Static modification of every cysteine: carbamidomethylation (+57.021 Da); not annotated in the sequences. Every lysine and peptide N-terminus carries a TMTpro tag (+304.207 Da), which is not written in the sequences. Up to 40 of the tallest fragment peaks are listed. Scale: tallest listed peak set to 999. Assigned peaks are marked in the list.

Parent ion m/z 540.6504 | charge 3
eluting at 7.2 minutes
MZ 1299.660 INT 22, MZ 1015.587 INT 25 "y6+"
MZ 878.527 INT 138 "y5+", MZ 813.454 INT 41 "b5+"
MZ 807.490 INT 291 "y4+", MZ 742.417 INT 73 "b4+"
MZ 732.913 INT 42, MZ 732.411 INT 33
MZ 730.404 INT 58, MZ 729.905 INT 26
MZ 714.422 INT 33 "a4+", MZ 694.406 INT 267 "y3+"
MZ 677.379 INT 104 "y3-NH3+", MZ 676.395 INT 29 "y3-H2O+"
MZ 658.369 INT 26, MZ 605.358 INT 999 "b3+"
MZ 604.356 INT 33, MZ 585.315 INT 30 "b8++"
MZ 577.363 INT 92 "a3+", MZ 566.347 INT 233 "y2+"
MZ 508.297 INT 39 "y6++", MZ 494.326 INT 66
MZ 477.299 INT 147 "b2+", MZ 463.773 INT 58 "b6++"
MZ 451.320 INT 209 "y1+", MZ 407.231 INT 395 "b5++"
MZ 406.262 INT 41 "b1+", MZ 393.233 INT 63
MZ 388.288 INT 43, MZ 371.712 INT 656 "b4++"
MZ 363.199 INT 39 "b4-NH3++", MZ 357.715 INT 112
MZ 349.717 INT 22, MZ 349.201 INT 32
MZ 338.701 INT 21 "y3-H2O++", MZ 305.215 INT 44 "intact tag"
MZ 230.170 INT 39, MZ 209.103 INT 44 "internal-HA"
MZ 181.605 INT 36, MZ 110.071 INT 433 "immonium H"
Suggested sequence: TAQHALQDK (very strong)
Formula: C58[13C]14H120N16[15N]4O21
Precursor mass error: +0.4 ppm
Share of listed intensity explained: 87%
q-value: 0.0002
Protein match: Early endosome antigen 1 (Eea1, Q8BL66)
Residues: 671-679
Peptide ends: one end was not made by the enzyme
Order not fixed by the main ion series: none

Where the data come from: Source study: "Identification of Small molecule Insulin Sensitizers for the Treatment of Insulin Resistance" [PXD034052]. The sample comes from Mus musculus. The proteins were cleaved with trypsin. Instrument: Orbitrap Eclipse; fragmentation: HCD.